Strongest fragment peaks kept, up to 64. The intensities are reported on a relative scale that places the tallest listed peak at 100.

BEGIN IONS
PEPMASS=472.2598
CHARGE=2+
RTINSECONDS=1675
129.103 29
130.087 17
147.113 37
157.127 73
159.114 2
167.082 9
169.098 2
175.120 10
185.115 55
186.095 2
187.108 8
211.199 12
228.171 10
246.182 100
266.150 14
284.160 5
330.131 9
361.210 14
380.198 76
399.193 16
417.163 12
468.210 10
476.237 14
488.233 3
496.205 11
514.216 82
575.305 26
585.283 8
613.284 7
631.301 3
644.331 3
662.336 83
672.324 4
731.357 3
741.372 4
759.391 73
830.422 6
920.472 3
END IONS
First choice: LAPSVDDVK (prob. 0.99)
Mods: none; Theoretical neutral mass: 942.5022 Da; Precursor mass error: +3.0 ppm; Matched intensity: 74%; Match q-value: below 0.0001; Protein: MoxR, moxR protein (moxR, Q57BW2); Taxon: Brucella abortus; Precursor neutral mass: 942.505 Da; Order not shown by the fragments: none
Labelled peaks: y1-H2O at 129.103, y1-NH3 at 130.087, y1 at 147.113, int(SV-CO) at 159.114, int(AP) at 169.098, int(SV) at 187.108, y2-H2O at 228.171, y2 at 246.182, int(PSV-H2O) at 266.150, int(PSV) at 284.160, int(VDD) at 330.131, y3 at 361.210, y7 2+ at 380.198, int(SVDD) at 417.163, y4 at 476.237, int(PSVDD) at 514.216, y5 at 575.305, int(PSVDDV) at 613.284, y6-H2O at 644.331, y6 at 662.336, y7-H2O at 741.372, y7 at 759.391, y8 at 830.422

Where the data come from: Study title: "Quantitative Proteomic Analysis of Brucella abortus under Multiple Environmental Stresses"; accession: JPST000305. The sample under study is from Brucella abortus. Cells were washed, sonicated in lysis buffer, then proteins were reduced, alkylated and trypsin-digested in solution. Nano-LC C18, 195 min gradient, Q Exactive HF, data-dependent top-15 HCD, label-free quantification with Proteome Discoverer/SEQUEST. The sample: strain: 104-M; material: cells. Protein digestion was performed with trypsin.